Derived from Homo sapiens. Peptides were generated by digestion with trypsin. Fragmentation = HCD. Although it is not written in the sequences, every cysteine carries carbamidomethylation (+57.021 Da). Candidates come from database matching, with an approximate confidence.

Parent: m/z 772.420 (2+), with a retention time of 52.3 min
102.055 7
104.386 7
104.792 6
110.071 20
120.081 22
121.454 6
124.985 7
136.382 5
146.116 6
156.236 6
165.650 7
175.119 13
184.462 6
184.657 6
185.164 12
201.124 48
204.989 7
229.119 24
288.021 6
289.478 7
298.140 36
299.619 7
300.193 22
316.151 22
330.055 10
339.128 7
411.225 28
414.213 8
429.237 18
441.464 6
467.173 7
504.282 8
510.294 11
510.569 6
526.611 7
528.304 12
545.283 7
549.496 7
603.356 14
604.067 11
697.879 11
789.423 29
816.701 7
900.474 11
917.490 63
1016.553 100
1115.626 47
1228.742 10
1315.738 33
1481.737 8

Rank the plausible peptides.
EVSLVVQWVDITR
How sure: probable

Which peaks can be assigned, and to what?
1016.553: y8 | 917.490: y7 | 201.124: a2 | 1115.626: y9 | 298.140: b3-H2O | 1315.738: y11 | 789.423: y6 | 411.225: b4-H2O | 229.119: b2 | 300.193: internal VSL | 316.151: b3 | 429.237: b4 | 603.356: y5 | 175.119: y1 | 528.304: b5 | 510.294: b5-H2O | 414.213: internal VQW | 504.282: y4 | 102.055: a1

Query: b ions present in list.
b2, b3, b4 and b5.

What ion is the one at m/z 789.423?
m/z 789.423 is assigned as y6, that is, the last 6 residues (WVDITR), charge 1+.

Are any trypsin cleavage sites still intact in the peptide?
Zero.